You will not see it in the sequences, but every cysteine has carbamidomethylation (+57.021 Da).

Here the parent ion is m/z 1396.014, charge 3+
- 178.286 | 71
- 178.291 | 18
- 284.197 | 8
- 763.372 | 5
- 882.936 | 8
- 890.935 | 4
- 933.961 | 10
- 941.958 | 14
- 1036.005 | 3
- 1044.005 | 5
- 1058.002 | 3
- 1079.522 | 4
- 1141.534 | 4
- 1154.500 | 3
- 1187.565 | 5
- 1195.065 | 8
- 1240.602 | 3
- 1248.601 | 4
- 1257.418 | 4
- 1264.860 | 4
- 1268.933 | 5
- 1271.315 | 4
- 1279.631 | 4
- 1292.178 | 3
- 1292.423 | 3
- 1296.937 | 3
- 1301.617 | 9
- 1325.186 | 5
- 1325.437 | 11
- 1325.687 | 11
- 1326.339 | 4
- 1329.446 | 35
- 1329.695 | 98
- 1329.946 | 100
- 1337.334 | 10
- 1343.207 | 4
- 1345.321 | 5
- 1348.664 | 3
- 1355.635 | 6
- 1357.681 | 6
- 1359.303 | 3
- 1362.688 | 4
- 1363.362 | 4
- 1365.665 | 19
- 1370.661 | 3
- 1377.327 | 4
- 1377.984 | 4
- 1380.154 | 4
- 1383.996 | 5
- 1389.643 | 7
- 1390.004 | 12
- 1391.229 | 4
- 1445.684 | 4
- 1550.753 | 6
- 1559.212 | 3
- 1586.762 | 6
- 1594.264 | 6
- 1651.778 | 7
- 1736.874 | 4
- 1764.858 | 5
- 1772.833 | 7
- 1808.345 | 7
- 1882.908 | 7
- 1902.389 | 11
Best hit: LAVVSTANQDSPLMGEAISGASGFPIM(ox)GLDVW(diox)EHAYYLK
Probability: 35%
Observed mass: 4185.020 Da
Fragment matches:
- 178.286 | 71 none
- 178.291 | 18 none
- 284.197 | 8 b3
- 763.372 | 5 y12(2+)
- 882.936 | 8 none
- 890.935 | 4 none
- 933.961 | 10 none
- 941.958 | 14 y15(2+)
- 1036.005 | 3 none
- 1044.005 | 5 y17(2+)
- 1058.002 | 3 none
- 1079.522 | 4 none
- 1141.534 | 4 y8
- 1154.500 | 3 none
- 1187.565 | 5 none
- 1195.065 | 8 y21(2+)
- 1240.602 | 3 y9
- 1248.601 | 4 none
- 1257.418 | 4 none
- 1264.860 | 4 none
- 1268.933 | 5 none
- 1271.315 | 4 none
- 1279.631 | 4 none
- 1292.178 | 3 none
- 1292.423 | 3 none
- 1296.937 | 3 none
- 1301.617 | 9 y36(3+)
- 1325.186 | 5 none
- 1325.437 | 11 none
- 1325.687 | 11 none
- 1326.339 | 4 none
- 1329.446 | 35 none
- 1329.695 | 98 none
- 1329.946 | 100 none
- 1337.334 | 10 none
- 1343.207 | 4 none
- 1345.321 | 5 none
- 1348.664 | 3 none
- 1355.635 | 6 y10
- 1357.681 | 6 none
- 1359.303 | 3 none
- 1362.688 | 4 none
- 1363.362 | 4 none
- 1365.665 | 19 none
- 1370.661 | 3 none
- 1377.327 | 4 none
- 1377.984 | 4 none
- 1380.154 | 4 y25(2+)
- 1383.996 | 5 none
- 1389.643 | 7 none
- 1390.004 | 12 parent-18(3+)
- 1391.229 | 4 none
- 1445.684 | 4 y26(2+)
- 1550.753 | 6 y28(2+)
- 1559.212 | 3 none
- 1586.762 | 6 none
- 1594.264 | 6 y29(2+)
- 1651.778 | 7 y30(2+)
- 1736.874 | 4 none
- 1764.858 | 5 none
- 1772.833 | 7 y32(2+)
- 1808.345 | 7 y33(2+)
- 1882.908 | 7 y15
- 1902.389 | 11 y35(2+)

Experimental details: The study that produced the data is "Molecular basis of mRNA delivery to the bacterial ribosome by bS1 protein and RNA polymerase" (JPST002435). The specimen is from Escherichia coli. The sample: fraction: peptide SEC fraction 5. The sample was digested using trypsin. MS/MS on Orbitrap Fusion Lumos, fragmentation by HCD.